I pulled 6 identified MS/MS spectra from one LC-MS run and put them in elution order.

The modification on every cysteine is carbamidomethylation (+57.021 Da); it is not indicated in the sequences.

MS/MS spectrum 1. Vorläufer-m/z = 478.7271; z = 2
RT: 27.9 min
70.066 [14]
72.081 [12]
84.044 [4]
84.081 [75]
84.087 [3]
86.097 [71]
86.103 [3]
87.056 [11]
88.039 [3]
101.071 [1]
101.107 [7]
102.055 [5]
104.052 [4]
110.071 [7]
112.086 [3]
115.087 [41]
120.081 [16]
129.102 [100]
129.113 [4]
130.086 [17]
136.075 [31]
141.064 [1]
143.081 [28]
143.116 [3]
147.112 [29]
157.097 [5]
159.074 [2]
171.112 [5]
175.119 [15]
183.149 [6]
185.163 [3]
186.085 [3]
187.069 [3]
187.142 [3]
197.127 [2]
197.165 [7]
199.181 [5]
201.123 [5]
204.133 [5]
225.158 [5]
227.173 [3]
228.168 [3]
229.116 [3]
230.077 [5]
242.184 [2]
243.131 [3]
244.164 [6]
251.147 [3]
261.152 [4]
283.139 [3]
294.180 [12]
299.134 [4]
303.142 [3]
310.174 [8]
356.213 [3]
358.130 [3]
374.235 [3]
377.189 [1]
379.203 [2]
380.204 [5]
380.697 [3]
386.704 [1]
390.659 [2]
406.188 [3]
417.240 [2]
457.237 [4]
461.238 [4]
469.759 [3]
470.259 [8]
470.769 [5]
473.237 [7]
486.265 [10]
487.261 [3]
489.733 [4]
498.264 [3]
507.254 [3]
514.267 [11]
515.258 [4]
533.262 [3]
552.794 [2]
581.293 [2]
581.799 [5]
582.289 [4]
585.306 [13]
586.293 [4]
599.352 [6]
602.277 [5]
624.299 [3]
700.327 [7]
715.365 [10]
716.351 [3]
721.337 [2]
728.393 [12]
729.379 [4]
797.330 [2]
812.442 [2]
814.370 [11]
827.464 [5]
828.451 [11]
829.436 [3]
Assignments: 147.112: y1 | 294.180: y2 | 457.237: y3 | 514.267: y4 | 585.306: y5 | 700.327: y6 | 814.370: y7 | 143.081: b2 | 129.102: y1-H2O | 130.086: y1-NH3 | 115.087: a2 | 84.081: immonium K-NH3 | 87.056: immonium N | 88.039: immonium D | 101.107: immonium K | 120.081: immonium F | 136.075: immonium Y
Candidate: AANDAGYFK
Assignment confidence: confident
Modifications: none
Chemical formula: C43H61N11O14
Precursor neutral mass: 955.440 Da
Likely co-fragmented peptide: KVELPVDR (2+, m/z 478.28): 175.119: y1 | 228.168: b2 | 486.265: y4 | 599.352: y5 | 728.393: y6 | 827.464: y7

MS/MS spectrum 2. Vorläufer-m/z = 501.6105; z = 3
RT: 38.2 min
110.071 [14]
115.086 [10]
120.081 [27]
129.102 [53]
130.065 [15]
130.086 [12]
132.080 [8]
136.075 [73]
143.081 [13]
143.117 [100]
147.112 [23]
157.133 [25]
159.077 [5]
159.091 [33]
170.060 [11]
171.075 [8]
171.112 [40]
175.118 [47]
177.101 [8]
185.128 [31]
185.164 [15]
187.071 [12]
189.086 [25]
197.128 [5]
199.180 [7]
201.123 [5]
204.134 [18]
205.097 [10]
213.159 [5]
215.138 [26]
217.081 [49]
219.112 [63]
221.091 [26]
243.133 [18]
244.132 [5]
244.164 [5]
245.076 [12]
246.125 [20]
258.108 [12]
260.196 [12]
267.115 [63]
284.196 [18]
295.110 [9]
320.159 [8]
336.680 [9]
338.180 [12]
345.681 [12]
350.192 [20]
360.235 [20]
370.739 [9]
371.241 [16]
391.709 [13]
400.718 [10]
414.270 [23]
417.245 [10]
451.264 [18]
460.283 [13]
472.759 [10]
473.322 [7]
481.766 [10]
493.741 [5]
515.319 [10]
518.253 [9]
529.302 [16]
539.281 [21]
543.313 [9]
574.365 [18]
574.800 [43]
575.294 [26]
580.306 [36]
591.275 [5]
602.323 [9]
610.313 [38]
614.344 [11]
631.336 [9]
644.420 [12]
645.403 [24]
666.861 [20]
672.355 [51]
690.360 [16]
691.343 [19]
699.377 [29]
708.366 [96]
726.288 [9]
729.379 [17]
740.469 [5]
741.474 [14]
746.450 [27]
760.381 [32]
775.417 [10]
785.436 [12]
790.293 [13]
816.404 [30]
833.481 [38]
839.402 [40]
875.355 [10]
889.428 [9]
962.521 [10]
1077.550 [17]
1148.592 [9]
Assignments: 175.118: y1 | 360.235: y3 | 473.322: y4 | 574.365: y5 | 645.403: y6 | 746.450: y7 | 833.481: y8 | 417.245: y8^2 | 962.521: y9 | 481.766: y9^2 | 1077.550: y10 | 539.281: y10^2 | 1148.592: y11 | 574.800: y11^2 | 610.313: y12^2 | 666.861: y13^2 | 171.112: b2 | 284.196: b3 | 472.759: y9-H2O^2 | 143.117: a2 | 258.108: AAD internal
Candidate: GILAADESTATIGKR
Assignment confidence: confident
Modifications: none
Chemical formula: C63H111N19O23
Precursor neutral mass: 1501.810 Da

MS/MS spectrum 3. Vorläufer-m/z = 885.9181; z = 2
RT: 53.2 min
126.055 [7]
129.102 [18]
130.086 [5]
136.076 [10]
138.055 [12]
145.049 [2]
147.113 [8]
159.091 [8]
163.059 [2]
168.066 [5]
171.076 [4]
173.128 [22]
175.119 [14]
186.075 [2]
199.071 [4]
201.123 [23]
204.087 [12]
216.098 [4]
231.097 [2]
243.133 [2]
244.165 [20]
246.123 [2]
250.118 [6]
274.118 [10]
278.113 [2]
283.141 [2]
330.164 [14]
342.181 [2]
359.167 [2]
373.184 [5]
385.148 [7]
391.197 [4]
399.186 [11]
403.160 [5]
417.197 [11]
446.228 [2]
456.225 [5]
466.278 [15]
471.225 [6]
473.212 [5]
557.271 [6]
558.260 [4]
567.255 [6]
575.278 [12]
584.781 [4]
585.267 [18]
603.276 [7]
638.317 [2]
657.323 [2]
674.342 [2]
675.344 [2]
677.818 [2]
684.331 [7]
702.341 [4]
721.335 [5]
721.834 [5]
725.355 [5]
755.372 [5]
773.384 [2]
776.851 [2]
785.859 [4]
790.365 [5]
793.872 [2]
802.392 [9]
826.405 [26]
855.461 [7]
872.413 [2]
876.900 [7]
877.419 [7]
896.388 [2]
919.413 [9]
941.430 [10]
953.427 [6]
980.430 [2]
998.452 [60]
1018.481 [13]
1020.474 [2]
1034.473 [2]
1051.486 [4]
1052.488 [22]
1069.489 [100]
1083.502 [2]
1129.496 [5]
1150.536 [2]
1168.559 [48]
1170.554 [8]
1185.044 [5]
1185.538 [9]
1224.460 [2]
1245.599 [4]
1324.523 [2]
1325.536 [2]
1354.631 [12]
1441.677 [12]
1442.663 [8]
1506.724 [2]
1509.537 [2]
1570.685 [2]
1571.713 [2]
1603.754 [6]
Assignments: 175.119: y1 | 466.278: y3 | 638.317: y5 | 725.355: y6 | 826.405: y7 | 941.430: y8 | 471.225: y8^2 | 998.452: y9 | 1069.489: y10 | 1168.559: y11 | 584.781: y11^2 | 1354.631: y12 | 677.818: y12^2 | 1441.677: y13 | 721.335: y13^2 | 785.859: y14^2 | 201.123: b2 | 330.164: b3 | 417.197: b4 | 603.276: b5 | 702.341: b6 | 773.384: b7 | 980.430: y9-H2O | 1051.486: y10-H2O | 1150.536: y11-H2O | 776.851: y14-H2O^2 | 399.186: b4-H2O | 585.267: b5-H2O | 684.331: b6-H2O | 755.372: b7-H2O | 173.128: a2 | 575.278: a5 | 876.900: parent-H2O^2 | 243.133: LE internal | 246.123: SW-CO internal | 274.118: SW internal | 373.184: SWV internal | 385.148: ESW-H2O internal | 403.160: ESW internal | 136.076: immonium Y | 159.091: immonium W | 721.834: y13^2 13C
Candidate: SLESWVAGDTSGDYKR
Assignment confidence: confident
Modifications: none
Chemical formula: C76H115N21O28
Precursor neutral mass: 1769.822 Da

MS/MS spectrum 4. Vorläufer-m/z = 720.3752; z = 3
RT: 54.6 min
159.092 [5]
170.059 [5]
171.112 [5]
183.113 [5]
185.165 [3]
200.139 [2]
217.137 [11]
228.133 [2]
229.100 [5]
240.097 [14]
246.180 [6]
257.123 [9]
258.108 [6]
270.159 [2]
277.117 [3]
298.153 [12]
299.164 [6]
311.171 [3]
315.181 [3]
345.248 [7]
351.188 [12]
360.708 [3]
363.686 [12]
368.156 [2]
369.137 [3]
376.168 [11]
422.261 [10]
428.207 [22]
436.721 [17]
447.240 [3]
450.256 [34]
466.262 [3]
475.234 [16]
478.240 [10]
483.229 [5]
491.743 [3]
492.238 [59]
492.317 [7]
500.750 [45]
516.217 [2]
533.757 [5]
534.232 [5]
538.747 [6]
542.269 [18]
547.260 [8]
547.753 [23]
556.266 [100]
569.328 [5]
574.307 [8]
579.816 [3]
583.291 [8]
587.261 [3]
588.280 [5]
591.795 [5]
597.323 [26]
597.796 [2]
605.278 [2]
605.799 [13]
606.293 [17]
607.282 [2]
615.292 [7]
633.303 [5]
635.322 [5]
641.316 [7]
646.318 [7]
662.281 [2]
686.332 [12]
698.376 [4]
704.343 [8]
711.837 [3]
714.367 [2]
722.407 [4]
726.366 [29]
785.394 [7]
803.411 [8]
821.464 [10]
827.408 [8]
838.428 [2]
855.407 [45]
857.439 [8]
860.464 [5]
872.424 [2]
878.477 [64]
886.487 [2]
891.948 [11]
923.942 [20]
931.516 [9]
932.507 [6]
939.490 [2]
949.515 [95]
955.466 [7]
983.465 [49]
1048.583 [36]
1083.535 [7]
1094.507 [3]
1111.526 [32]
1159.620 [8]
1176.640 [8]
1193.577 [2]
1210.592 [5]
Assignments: 246.180: y2 | 345.248: y3 | 492.317: y4 | 360.708: y6^2 | 821.464: y7 | 878.477: y8 | 949.515: y9 | 1048.583: y10 | 1176.640: y11 | 351.188: b3 | 450.256: b4 | 597.323: b5 | 299.164: b5^2 | 726.366: b6 | 363.686: b6^2 | 855.407: b7 | 428.207: b7^2 | 983.465: b8 | 492.238: b8^2 | 1111.526: b9 | 556.266: b9^2 | 1210.592: b10 | 605.799: b10^2 | 641.316: b11^2 | 860.464: y8-H2O | 1159.620: y11-NH3 | 579.816: y11-H2O^2 | 483.229: b8-H2O^2 | 1094.507: b9-NH3 | 547.260: b9-H2O^2 | 547.753: b9-NH3^2 | 711.837: b13-NH3^2 | 422.261: a4 | 569.328: a5 | 827.408: a7 | 955.466: a8 | 1083.535: a9 | 714.367: parent-H2O^3 | 171.112: VA internal | 200.139: QV-CO internal | 228.133: QV internal | 229.100: PM internal | 240.097: EQ-H2O internal | 257.123: QQ internal | 258.108: EQ internal | 277.117: FE internal | 376.168: PMF internal | 475.234: PMFV internal | 574.307: PMFVV internal
Candidate: RGHVFEEQQVAGTPMFVVK
Assignment confidence: confident
Modifications: none
Chemical formula: C97H151N27O27S
Precursor neutral mass: 2158.104 Da

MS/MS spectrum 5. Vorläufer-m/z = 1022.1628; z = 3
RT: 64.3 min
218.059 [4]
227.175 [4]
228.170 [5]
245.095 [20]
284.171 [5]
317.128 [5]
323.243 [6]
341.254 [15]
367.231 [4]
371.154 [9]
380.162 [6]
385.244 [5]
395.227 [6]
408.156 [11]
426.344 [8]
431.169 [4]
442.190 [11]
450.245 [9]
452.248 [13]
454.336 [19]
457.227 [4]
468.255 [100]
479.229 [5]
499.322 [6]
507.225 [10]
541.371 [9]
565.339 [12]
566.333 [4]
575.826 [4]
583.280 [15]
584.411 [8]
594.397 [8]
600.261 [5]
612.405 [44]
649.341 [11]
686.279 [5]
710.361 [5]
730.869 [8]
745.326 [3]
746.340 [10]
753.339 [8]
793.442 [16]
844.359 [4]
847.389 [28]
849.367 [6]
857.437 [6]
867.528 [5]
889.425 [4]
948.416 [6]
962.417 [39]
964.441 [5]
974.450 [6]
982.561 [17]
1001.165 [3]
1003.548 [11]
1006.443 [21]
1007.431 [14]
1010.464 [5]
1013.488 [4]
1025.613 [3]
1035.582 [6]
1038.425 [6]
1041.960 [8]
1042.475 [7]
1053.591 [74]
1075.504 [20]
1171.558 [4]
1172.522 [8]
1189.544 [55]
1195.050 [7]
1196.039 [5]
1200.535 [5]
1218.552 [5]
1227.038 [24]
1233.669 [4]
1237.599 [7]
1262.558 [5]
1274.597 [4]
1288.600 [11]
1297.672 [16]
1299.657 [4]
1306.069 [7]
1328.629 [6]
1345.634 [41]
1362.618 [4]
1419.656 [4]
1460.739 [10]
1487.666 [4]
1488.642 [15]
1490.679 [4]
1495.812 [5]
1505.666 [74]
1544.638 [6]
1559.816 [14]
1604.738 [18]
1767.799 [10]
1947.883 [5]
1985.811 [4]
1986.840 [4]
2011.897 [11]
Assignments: 284.171: y2 | 468.255: y4 | 583.280: y5 | 746.340: y6 | 847.389: y7 | 962.417: y8 | 1075.504: y9 | 1189.544: y10 | 1288.600: y11 | 1345.634: y12 | 1505.666: y13 | 753.339: y13^2 | 1604.738: y14 | 1767.799: y15 | 2011.897: y17 | 1006.443: y17^2 | 1041.960: y18^2 | 1227.038: y22^2 | 1262.558: y23^2 | 1306.069: y24^2 | 1362.618: y25^2 | 228.170: b2 | 341.254: b3 | 454.336: b4 | 541.371: b5 | 612.405: b6 | 867.528: b9 | 982.561: b10 | 1053.591: b11 | 575.826: b12^2 | 1297.672: b13 | 649.341: b13^2 | 1460.739: b14 | 730.869: b14^2 | 1559.816: b15 | 450.245: y4-H2O | 1172.522: y10-NH3 | 1487.666: y13-H2O | 1488.642: y13-NH3 | 1947.883: y17-CH4SO | 974.450: y17-CH4SO^2 | 323.243: b3-H2O | 594.397: b6-H2O | 1035.582: b11-H2O | 1495.812: b15-CH4SO | 426.344: a4 | 584.411: a6 | 218.059: CG internal | 227.175: II internal | 245.095: PM[Oxidation] internal | 317.128: VCG internal | 371.154: PSAD internal | 385.244: IISA internal | 408.156: PM[Oxidation]Y internal | 431.169: CGVN internal | 442.190: PSADA internal | 507.225: PM[Oxidation]YV internal
Candidate: KVIISAPSADAPM[Oxidation]YVCGVNLDTYDPSHK
Assignment confidence: confident
Modifications: oxidation on M13
Chemical formula: C134H210N34O44S2
Precursor neutral mass: 3063.467 Da

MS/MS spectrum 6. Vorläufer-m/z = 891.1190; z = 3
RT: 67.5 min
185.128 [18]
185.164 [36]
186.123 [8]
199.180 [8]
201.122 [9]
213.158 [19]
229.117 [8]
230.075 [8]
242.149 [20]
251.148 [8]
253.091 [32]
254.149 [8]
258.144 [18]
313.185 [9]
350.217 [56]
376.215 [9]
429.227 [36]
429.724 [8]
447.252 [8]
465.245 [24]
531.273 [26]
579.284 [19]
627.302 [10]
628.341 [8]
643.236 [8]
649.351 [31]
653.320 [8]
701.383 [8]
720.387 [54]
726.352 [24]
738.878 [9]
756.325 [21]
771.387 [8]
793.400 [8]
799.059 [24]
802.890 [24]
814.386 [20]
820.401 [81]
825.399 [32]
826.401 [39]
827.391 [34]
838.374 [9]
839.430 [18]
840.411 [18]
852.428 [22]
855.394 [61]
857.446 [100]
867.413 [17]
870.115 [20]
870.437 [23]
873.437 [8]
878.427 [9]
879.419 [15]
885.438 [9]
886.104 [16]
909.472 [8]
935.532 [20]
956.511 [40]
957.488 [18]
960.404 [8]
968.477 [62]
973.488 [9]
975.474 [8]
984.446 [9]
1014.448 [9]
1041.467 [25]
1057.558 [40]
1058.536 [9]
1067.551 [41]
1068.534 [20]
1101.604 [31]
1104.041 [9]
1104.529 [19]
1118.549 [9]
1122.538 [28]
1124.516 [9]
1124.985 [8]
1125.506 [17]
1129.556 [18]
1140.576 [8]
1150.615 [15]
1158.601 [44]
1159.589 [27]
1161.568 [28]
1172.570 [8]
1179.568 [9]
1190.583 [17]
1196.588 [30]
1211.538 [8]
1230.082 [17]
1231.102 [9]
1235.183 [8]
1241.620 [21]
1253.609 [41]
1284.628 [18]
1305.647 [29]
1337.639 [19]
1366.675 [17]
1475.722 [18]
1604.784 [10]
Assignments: 376.215: y3 | 447.252: y4 | 649.351: y6 | 720.387: y7 | 857.446: y8 | 429.227: y8^2 | 956.511: y9 | 1057.558: y10 | 1158.601: y11 | 1305.647: y12 | 653.320: y12^2 | 1475.722: y14 | 1604.784: y15 | 802.890: y15^2 | 852.428: y16^2 | 973.488: y18^2 | 1104.041: y20^2 | 1161.568: y21^2 | 1230.082: y22^2 | 213.158: b2 | 350.217: b3 | 465.245: b4 | 579.284: b5 | 726.352: b6 | 855.394: b7 | 968.477: b8 | 1067.551: b9 | 1196.588: b10 | 1253.609: b11 | 627.302: b11^2 | 1366.675: b12 | 258.144: y2-NH3 | 531.273: y5-NH3 | 839.430: y8-H2O | 840.411: y8-NH3 | 1140.576: y11-H2O | 1129.556: y21-CH4SO^2 | 838.374: b7-NH3 | 1179.568: b10-NH3 | 1104.529: b20-NH3^2 | 1190.583: b22-NH3^2 | 185.164: a2 | 885.438: parent-NH3^3 | 201.122: TV internal | 229.117: VE internal | 230.075: DN internal | 251.148: IH internal | 253.091: HD internal
Candidate: VIHDNFEIVEGLM[Oxidation]TTVHATTATQK
Assignment confidence: confident
Modifications: oxidation on M13
Chemical formula: C116H187N31O39S
Precursor neutral mass: 2670.335 Da

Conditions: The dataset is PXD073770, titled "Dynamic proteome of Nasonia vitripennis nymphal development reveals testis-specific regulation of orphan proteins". The sample is from Nasonia vitripennis. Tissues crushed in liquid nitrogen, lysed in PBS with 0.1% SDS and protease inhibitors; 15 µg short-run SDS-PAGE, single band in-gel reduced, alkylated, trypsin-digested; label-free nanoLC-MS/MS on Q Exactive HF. The proteins underwent trypsin digestion. Acquired on Q Exactive HF.